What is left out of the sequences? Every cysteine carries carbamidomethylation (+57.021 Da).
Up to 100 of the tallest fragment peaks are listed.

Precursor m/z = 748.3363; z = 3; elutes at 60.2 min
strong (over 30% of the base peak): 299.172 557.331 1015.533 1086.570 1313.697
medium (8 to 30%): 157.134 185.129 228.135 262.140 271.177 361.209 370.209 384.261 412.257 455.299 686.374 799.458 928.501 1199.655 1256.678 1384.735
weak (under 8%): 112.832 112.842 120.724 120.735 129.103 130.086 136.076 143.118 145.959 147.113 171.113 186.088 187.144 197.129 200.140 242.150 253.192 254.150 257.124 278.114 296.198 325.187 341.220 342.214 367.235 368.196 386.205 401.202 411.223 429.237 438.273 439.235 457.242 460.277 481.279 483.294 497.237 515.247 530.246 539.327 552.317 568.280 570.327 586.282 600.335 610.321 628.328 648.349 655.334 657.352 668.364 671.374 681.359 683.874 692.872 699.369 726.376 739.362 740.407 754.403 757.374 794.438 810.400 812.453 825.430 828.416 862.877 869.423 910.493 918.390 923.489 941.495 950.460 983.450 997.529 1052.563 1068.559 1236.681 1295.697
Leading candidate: YNLQTEEYHDFLQEEER
Estimated confidence: uncertain, 60%
Peak labels: 136.076 [imm Y] | 278.114 [b2] | 918.390 [y14-NH3^2+] | 862.877 [y13^2+] | 950.460 [y7] | 983.450 [y15^2+]

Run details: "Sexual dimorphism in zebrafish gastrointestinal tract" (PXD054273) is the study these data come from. Sample: Danio rerio. Recorded for this sample: material: gastrointestinal tract. Protein digestion was performed with trypsin. The instrument in this experiment was Q Exactive HF; ions were fragmented by HCD.